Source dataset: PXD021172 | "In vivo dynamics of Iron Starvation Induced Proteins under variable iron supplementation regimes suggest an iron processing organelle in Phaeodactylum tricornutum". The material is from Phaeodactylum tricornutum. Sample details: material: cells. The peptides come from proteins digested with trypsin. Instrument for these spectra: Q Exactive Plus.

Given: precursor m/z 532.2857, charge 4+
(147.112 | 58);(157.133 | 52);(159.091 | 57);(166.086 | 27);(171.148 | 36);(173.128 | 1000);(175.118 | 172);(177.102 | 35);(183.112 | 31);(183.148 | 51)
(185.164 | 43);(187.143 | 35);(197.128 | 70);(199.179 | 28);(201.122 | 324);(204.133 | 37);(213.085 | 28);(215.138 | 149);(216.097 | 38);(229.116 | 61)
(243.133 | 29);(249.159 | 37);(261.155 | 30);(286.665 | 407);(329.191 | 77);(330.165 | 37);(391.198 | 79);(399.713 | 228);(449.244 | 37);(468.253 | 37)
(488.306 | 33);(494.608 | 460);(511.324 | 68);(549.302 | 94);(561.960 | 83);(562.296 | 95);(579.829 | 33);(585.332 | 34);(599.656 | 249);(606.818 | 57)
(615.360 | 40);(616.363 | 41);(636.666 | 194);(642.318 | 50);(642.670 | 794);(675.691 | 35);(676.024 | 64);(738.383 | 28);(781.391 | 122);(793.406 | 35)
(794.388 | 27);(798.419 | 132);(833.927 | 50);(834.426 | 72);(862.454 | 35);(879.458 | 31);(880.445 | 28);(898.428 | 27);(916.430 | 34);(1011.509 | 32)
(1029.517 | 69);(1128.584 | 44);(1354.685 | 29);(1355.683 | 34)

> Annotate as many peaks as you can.
- 175.118: y1
- 329.191: y3
- 286.665: y5++
- 798.419: y7
- 399.713: y7++
- 449.244: y8++
- 549.302: y10++
- 606.818: y11++
- 494.608: y13+++
- 561.960: y15+++
- 599.656: y16+++
- 642.670: y17+++
- 675.691: y18+++
- 201.122: b2
- 330.165: b3
- 1029.517: b9
- 781.391: y7-NH3
- 391.198: y7-NH3++
- 833.927: y15-NH3++
- 183.112: b2-H2O
- 1011.509: b9-H2O
- 173.128: a2
- 197.128: VP internal
- 215.138: EI-CO internal
- 229.116: VE internal
- 243.133: EI internal
- 562.296: y15+++ isotope
- 676.024: y18+++ isotope
- 834.426: y15-NH3++ isotope

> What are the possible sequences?
1. TVEISDLRDSLVPESRPGR (near certain)